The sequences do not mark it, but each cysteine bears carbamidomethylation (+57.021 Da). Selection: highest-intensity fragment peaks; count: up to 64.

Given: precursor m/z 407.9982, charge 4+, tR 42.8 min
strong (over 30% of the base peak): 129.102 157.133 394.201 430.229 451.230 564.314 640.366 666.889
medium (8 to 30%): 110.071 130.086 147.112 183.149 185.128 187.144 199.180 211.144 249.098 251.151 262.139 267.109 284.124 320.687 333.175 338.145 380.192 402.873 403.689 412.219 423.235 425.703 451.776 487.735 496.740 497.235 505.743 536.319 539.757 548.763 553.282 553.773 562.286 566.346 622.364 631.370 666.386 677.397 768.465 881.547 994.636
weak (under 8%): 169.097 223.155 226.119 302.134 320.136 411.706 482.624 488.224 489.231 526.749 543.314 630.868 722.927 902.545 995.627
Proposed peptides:
1. ALLAEHLLKPLPADK: 0.99
Modifications: none
Monoisotopic mass: 1627.9661 Da
Precursor error: -1.5 ppm
Intensity explained: 67%
Source protein: Glycolipid transfer protein (GLTP, Q9NZD2)
Observed mass: 1627.964 Da
Order taken from the database: A1-L2
Peak assignments: 110.071 [imm H], 129.102 [y1-H2O], 130.086 [y1-NH3], 147.112 [y1], 157.133 [a2], 169.097 [internal-PA], 183.149 [internal-PL-CO], 185.128 [b2], 211.144 [internal-PL], 223.155 [internal-HL-CO], 249.098 [internal-EH-H2O], 251.151 [internal-HL], 262.139 [y2], 267.109 [internal-EH], 284.124 [internal-PAD], 320.136 [internal-AEH-H2O], 320.687 [y6(2+)], 333.175 [y3], 338.145 [internal-AEH], 380.192 [internal-EHL], 412.219 [y4-H2O], 430.229 [y4], 451.230 [internal-LAEH], 543.314 [y5], 566.346 [y10(2+)], 622.364 [y6-H2O], 630.868 [y11(2+)], 640.366 [y6], 666.386 [y12(2+)], 666.889 [y12(2+) 13C], 722.927 [y13(2+)], 768.465 [y7], 881.547 [y8], 994.636 [y9]

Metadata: The sample was sourced from Homo sapiens. Protease used: trypsin. Fragmented by HCD.